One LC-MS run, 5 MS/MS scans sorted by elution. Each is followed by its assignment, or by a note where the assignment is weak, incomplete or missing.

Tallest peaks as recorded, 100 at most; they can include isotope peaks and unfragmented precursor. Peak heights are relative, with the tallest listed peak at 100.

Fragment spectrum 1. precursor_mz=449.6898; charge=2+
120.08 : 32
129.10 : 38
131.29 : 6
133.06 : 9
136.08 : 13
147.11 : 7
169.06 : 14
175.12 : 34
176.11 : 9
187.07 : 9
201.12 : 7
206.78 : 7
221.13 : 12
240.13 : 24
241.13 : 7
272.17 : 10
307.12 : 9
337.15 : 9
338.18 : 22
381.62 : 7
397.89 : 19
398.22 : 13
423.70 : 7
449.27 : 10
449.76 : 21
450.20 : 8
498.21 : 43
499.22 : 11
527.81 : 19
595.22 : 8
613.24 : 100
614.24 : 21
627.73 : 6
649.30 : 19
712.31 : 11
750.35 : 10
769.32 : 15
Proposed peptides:
* EGVDC[+57.0215]YR, high, 98%
Precursor mass error: -0.0 ppm
Fragment matches: 613.24 (y4), 498.21 (y3), 175.12 (y1), 338.18 (y2), 614.24 (y4 isotope), 769.32 (y6), 169.06 (b2-H2O), 136.08 (immonium Y), 499.22 (y3 isotope), 712.31 (y5), 187.07 (b2), 307.12 (y4++), 595.22 (y4-H2O)

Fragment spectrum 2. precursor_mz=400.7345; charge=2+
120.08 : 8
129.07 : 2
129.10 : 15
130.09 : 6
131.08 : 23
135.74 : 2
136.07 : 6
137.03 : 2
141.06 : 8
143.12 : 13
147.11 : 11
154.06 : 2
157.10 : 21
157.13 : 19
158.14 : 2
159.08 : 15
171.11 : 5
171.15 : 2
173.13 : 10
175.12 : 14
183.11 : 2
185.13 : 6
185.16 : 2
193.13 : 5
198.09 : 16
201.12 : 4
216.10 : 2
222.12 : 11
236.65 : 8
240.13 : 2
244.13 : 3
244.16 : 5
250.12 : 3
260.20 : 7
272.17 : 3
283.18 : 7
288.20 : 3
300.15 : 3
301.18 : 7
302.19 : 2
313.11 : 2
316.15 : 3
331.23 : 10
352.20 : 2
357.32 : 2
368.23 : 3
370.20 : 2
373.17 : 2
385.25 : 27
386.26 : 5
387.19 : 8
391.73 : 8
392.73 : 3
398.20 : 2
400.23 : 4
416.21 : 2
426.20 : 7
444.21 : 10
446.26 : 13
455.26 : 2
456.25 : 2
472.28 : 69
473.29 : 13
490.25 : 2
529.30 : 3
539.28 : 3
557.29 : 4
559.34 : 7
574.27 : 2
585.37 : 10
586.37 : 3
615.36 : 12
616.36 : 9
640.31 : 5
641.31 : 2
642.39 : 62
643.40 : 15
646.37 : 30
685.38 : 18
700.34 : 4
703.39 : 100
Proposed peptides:
* GTGISPLR, fairly high, 95%
Precursor mass error: -0.9 ppm
Fragment matches: 472.28 (y4), 642.39 (y6), 385.25 (y3), 131.08 (a2), 198.09 (b3-H2O), 643.40 (y6 isotope), 159.08 (b2), 175.12 (y1), 473.29 (y4 isotope), 585.37 (y5), 391.73 (parent-H2O++), 236.65 (y4++), 141.06 (b2-H2O), 386.26 (y3 isotope), 368.23 (y3-NH3), 288.20 (y2), 586.37 (y5 isotope), 416.21 (b5), 455.26 (y4-NH3), 398.20 (b5-H2O), 216.10 (b3)

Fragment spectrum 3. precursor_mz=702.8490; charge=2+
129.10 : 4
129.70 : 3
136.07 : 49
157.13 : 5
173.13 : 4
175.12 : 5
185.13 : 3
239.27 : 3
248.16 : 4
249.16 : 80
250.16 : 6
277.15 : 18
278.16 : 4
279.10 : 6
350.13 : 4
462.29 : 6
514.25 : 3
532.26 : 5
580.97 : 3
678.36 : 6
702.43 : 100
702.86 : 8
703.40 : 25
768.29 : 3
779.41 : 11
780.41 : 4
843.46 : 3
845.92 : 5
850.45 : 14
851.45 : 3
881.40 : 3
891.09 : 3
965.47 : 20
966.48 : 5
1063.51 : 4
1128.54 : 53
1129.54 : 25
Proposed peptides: none found

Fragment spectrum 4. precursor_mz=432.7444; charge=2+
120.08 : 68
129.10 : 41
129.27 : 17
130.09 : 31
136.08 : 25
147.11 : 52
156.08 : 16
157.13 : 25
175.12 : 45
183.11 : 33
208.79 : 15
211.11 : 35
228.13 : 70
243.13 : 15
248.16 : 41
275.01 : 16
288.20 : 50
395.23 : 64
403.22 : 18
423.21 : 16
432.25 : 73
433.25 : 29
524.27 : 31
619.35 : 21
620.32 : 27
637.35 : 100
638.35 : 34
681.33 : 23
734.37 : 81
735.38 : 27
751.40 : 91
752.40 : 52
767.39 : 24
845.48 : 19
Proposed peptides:
* LNLEFTK, high, 98%
Precursor mass error: -1.2 ppm
Fragment matches: 637.35 (y5), 751.40 (y6), 734.37 (y6-NH3), 228.13 (b2), 120.08 (immonium F), 395.23 (y3), 752.40 (y6 isotope), 147.11 (y1), 129.10 (y1-H2O), 248.16 (y2), 211.11 (b2-NH3), 638.35 (y5 isotope), 524.27 (y4), 130.09 (y1-NH3), 620.32 (y5-NH3), 243.13 (internal-LE)

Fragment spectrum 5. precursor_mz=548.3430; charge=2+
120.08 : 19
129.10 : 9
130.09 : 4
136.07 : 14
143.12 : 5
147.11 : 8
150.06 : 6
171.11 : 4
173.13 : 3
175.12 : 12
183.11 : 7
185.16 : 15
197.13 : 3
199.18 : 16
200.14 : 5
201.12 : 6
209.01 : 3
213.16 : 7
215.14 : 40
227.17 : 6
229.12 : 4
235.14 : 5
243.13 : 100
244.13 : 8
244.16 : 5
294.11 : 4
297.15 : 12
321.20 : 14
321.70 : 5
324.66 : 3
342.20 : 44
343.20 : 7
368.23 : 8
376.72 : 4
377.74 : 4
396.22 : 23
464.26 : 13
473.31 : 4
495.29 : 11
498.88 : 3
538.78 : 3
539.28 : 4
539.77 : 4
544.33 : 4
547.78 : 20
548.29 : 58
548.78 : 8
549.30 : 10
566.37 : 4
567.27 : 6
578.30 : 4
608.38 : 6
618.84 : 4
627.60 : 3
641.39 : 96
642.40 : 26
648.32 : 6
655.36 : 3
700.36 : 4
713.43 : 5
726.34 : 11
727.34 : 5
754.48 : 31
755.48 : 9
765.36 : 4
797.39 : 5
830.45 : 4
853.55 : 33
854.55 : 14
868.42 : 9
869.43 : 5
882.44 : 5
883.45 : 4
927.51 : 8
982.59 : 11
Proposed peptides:
* IEVLPAGAVVK, fairly high, 90%
Precursor mass error: +1.4 ppm
Fragment matches: 243.13 (b2), 641.39 (y7), 342.20 (b3), 215.14 (a2), 853.55 (y9), 754.48 (y8), 642.40 (y7 isotope), 396.22 (internal-PAGAV), 185.16 (internal-VL-CO), 321.20 (y7++), 854.55 (y9 isotope), 297.15 (internal-PAGA), 982.59 (y10), 495.29 (internal-PAGAVV), 129.10 (y1-H2O), 755.48 (y8 isotope), 147.11 (y1), 244.13 (b2 isotope), 343.20 (b3 isotope), 213.16 (internal-VL), 201.12 (internal-EV-CO), 143.12 (internal-AV-CO), 321.70 (y7++ isotope), 377.74 (y8++), 130.09 (y1-NH3), 473.31 (y5), 171.11 (internal-AV), 229.12 (internal-EV)

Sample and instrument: Protein cleavage by trypsin. Fragment spectra were generated by HCD and measured on Orbitrap Exploris 480.